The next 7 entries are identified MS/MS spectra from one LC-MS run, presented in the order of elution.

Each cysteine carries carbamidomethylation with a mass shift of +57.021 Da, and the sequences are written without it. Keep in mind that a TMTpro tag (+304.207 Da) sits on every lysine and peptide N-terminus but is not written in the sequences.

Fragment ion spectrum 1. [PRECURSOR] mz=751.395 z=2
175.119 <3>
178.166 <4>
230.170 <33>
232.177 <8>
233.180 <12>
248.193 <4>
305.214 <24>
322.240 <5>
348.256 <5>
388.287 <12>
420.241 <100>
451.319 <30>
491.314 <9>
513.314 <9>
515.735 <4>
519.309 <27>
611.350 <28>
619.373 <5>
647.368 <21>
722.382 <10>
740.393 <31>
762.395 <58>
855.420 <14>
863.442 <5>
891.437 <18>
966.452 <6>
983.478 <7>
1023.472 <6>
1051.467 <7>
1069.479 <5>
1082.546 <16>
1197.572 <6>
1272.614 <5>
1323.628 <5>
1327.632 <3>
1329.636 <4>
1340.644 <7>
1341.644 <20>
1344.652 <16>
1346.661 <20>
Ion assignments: y1 = 451.319, y2 = 611.350, y3 = 740.393, y4 = 855.420, y5 = 983.478, y6 = 1082.546, b1 = 420.241, b2 = 519.309, b3 = 647.368, b4 = 762.395, b5 = 891.437, b6 = 1051.467, y3-H2O = 722.382, y5-NH3 = 966.452, a2 = 491.314, a3 = 619.373, a5 = 863.442, a6 = 1023.472, intact tag = 305.214
Plausible peptides:
#1 DVQDECK [near certain]
Chemical formula: C50[13C]14H106N12[15N]4O22S
Protein: Oxaloacetate tautomerase FAHD1, mitochondrial (Fahd1, Q6AYQ8)
Position in protein: 104-110
Order not shown by the fragments: none

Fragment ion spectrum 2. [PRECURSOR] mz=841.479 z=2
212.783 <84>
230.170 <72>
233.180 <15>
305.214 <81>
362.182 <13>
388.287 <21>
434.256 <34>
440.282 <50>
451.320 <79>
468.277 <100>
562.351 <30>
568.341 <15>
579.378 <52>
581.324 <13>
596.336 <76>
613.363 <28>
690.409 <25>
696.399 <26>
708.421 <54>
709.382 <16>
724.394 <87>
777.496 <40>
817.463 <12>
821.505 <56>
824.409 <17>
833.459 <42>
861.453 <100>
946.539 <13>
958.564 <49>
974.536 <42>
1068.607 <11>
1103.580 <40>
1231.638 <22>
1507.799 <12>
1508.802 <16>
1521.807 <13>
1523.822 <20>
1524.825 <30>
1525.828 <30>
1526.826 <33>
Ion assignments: y1 = 451.320, y2 = 579.378, y3 = 708.421, y4 = 821.505, y5 = 958.564, b1 = 468.277, b2 = 596.336, b3 = 724.394, b4 = 861.453, b5 = 974.536, b6 = 1103.580, b7 = 1231.638, y2-NH3 = 562.351, y3-H2O = 690.409, y6-H2O = 1068.607, a1 = 440.282, a2 = 568.341, a3 = 696.399, a4 = 833.459, a5 = 946.539, intact tag = 305.214
Plausible peptides:
#1 YQQHLEQK [near certain]
Chemical formula: C63[13C]14H122N16[15N]4O21
Protein: WD repeat domain 47 (Wdr47, G3V9M3)
Position in protein: 445-452
Order not shown by the fragments: none

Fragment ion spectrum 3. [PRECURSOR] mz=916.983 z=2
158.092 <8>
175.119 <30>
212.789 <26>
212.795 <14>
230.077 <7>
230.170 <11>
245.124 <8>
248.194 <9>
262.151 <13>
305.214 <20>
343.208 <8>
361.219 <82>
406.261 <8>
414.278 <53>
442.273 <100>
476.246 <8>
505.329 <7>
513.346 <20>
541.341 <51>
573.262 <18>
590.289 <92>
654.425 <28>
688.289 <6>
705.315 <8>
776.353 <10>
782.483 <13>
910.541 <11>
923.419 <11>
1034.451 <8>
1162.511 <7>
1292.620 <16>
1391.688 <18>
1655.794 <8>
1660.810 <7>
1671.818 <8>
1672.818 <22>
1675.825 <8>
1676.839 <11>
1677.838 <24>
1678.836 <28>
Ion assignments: y1 = 175.119, y2 = 262.151, y3 = 361.219, y4 = 476.246, y5 = 590.289, y6 = 705.315, y7 = 776.353, y8 = 923.419, y11 = 1292.620, y12 = 1391.688, b1 = 442.273, b2 = 541.341, b3 = 654.425, b4 = 782.483, b5 = 910.541, y1-NH3 = 158.092, y2-NH3 = 245.124, y3-H2O = 343.208, y5-NH3 = 573.262, y6-NH3 = 688.289, y9-NH3 = 1034.451, y10-NH3 = 1162.511, a1 = 414.278, a2 = 513.346, DN internal = 230.077, intact tag = 305.214
Plausible peptides:
#1 HVLQQFADNDVSR [near certain]
Chemical formula: C73[13C]7H126N22[15N]2O25
Protein: Peroxisomal multifunctional enzyme type 2 (Hsd17b4, P97852)
Position in protein: 542-554
Order not shown by the fragments: none

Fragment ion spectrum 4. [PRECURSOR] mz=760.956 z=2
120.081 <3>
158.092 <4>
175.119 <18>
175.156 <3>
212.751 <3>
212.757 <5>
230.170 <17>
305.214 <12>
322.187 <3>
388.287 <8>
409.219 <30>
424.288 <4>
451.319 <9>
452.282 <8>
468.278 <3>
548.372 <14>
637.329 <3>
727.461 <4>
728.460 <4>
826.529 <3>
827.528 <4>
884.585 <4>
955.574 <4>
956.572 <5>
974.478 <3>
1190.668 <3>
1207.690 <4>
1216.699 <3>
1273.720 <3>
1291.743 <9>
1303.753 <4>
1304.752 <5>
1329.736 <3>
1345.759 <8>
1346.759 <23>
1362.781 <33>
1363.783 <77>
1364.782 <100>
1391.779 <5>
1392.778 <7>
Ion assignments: y1 = 175.119, y2 = 322.187, y3 = 409.219, y5 = 637.329, b1 = 452.282, b2 = 884.585, y1-NH3 = 158.092, a1 = 424.288, Imm-F = 120.081, intact tag = 305.214
Plausible peptides:
#1 FKVESFR [near certain]
Chemical formula: C59[13C]14H115N13[15N]4O17
Protein: Phosphatidylethanolamine-binding protein 1 (Pebp1, P31044)
Position in protein: 149-155
Order not shown by the fragments: V3-E4

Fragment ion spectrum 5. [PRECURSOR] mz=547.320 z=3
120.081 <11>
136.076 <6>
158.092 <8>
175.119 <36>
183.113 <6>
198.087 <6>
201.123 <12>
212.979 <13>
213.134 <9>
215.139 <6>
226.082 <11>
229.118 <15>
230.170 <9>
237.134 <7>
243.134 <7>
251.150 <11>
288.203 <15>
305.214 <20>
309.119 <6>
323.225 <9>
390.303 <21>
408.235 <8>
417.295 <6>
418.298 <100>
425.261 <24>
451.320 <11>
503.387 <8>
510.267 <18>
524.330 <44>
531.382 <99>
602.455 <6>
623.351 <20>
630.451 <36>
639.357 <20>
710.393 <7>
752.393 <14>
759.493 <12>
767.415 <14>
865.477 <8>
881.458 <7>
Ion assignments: y1 = 175.119, y2 = 288.203, y3 = 425.261, y3^2 = 213.134, y4 = 524.330, y5 = 639.357, y6 = 710.393, y7 = 767.415, y8 = 881.458, b1 = 418.298, b2 = 531.382, b3 = 630.451, b4 = 759.493, y1-NH3 = 158.092, y3-NH3 = 408.235, a1 = 390.303, a2 = 503.387, a3 = 602.455, VE-CO internal = 201.123, VE internal = 229.118, VH internal = 237.134, HL internal = 251.150, intact tag = 305.214
Plausible peptides:
#1 LLVENGADVHLR [near certain]
Chemical formula: C66[13C]7H123N19[15N]2O21
Protein: Transient receptor potential cation channel subfamily V member 2 (Trpv2, Q9WUD2)
Position in protein: 182-193
Order not shown by the fragments: none

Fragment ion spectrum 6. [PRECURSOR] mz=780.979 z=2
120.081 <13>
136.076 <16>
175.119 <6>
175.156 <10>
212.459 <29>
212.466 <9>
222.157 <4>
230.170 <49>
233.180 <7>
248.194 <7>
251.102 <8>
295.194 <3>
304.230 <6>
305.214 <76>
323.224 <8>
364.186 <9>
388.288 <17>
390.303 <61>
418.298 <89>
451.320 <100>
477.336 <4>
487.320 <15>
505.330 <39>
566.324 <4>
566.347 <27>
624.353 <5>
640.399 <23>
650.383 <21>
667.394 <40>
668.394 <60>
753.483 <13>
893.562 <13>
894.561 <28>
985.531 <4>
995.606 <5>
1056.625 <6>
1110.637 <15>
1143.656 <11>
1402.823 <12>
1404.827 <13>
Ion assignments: y1 = 451.320, y2 = 566.347, y3 = 667.394, y5 = 893.562, y6 = 1056.625, y7 = 1143.656, b1 = 418.298, b2 = 505.330, b3 = 668.394, b5 = 894.561, b6 = 995.606, b7 = 1110.637, b2-H2O = 487.320, b3-H2O = 650.383, a1 = 390.303, a2 = 477.336, a3 = 640.399, SY internal = 251.102, SYL internal = 364.186, Imm-Y = 136.076, intact tag = 305.214
Plausible peptides:
#1 ISYLLTDK [near certain]
Chemical formula: C60[13C]14H123N11[15N]4O20
Order not shown by the fragments: none

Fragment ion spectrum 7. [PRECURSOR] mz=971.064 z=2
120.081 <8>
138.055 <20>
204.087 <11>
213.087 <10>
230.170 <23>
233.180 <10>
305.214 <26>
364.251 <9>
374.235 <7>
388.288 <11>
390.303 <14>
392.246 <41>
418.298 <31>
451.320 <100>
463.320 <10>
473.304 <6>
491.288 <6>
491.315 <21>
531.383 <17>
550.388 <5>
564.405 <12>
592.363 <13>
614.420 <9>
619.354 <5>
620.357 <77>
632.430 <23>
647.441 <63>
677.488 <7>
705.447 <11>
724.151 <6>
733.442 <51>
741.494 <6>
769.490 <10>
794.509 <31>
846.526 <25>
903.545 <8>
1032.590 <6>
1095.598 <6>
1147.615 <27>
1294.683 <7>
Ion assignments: y1 = 451.320, y2 = 550.388, y3 = 647.441, y4 = 794.509, y7 = 1095.598, b1 = 392.246, b2 = 491.315, b3 = 620.357, b4 = 733.442, b5 = 846.526, b6 = 903.545, b7 = 1032.590, b8 = 1147.615, b9 = 1294.683, b2-H2O = 473.304, a1 = 364.251, a2 = 463.320, a3 = 592.363, a4 = 705.447, Imm-F = 120.081, intact tag = 305.214
Plausible peptides:
#1 SVELLGEDFPVK [near certain]
Chemical formula: C77[13C]14H147N15[15N]4O26
Order not shown by the fragments: none

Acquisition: Taxonomy: Rattus norvegicus. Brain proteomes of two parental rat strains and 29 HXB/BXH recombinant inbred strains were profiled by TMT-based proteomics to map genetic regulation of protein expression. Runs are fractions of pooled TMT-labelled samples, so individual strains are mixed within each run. Sample conditions: material: whole brain. Enzyme: trypsin. The instrument in this experiment was Orbitrap Fusion; ions were fragmented by HCD.